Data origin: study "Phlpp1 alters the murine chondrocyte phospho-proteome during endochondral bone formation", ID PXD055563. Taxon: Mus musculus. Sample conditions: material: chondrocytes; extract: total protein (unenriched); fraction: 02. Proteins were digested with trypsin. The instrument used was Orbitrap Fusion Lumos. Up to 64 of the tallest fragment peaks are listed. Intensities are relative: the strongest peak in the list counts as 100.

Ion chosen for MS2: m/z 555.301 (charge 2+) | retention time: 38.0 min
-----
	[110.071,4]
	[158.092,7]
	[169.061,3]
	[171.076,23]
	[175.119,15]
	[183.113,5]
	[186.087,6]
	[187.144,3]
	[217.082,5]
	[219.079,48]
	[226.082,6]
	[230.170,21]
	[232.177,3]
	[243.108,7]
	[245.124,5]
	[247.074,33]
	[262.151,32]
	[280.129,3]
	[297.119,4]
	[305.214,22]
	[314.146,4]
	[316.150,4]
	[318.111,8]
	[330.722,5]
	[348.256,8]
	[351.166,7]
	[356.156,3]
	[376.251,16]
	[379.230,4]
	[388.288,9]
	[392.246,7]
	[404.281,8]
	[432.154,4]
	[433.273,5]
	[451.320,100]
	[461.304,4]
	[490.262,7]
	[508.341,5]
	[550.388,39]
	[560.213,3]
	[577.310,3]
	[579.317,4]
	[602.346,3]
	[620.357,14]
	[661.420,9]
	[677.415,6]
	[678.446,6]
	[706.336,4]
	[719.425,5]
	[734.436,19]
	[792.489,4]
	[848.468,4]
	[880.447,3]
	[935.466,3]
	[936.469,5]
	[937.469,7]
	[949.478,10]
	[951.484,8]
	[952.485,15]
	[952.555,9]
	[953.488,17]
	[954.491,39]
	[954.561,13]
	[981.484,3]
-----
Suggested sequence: DMANQVK(+304.21)
Probability correct: 95%
Chemical formula: C40[13C]7H81N11[15N]2O15S
Share of listed intensity explained: 39%
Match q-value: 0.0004
Protein match: Parkinson disease protein 7 homolog (Park7, Q99LX0)
Taxon: Mus musculus
Observed mass: 1108.587 Da
Labelled peaks:
- a2, 219.079
- b2, 247.074
- intact tag, 305.214
- internal ANQ, 314.146
- b3, 318.111
- b4, 432.154
- y1, 451.320
- y2, 550.388
- b5, 560.213
- y3-NH3, 661.420
- y3, 678.446
- y4, 792.489